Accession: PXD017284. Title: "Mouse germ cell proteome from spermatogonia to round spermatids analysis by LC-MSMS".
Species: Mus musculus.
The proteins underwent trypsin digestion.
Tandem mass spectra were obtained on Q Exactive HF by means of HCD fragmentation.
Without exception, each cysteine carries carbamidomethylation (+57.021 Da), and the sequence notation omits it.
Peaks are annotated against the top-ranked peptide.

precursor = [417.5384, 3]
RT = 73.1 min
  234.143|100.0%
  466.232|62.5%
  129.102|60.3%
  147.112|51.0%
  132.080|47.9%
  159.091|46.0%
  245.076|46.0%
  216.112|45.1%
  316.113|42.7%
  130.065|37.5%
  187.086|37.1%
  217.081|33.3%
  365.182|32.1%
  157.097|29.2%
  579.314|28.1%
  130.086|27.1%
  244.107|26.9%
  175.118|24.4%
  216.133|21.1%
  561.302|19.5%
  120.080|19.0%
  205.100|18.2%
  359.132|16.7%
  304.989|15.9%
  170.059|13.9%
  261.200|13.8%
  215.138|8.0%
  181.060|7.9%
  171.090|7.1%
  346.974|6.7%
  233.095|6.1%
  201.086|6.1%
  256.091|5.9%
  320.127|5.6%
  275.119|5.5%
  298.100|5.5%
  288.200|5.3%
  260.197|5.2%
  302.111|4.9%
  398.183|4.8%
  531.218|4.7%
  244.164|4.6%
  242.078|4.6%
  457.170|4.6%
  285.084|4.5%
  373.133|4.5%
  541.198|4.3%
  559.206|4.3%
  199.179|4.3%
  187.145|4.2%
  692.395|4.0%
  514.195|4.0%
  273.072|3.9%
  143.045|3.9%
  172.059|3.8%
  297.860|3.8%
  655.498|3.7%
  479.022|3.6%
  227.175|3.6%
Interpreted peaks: 147.112 y1, 234.143 y2, 365.182 y3, 466.232 y4, 579.314 y5, 692.395 y6, 244.107 b2, 359.132 b3, 559.206 b5, 129.102 y1-H2O, 130.086 y1-NH3, 216.133 y2-H2O, 561.302 y5-H2O, 541.198 b5-H2O, 216.112 a2, 531.218 a5, 187.145 internal LT-CO, 199.179 internal LL-CO, 201.086 internal EA, 205.100 internal TM-CO, 215.138 internal LT, 217.081 internal DE-CO, 227.175 internal LL, 233.095 internal TM, 245.076 internal DE, 298.100 internal DEA-H2O, 302.111 internal WD, 316.113 internal DEA, 320.127 internal TMS, 159.091 imm(W)
Top candidate: GWDEALLTMSK
ID confidence: 99%
PTMs: none
Chemical formula: C55H87N13O18S
Precursor mass error: -6.3 ppm
Intensity explained: 69%
Cleavages seen: 8 of 10
Species: Mus musculus
Observed mass: 1249.593 Da
Stretches of unproven order: G1-W2, E4-A5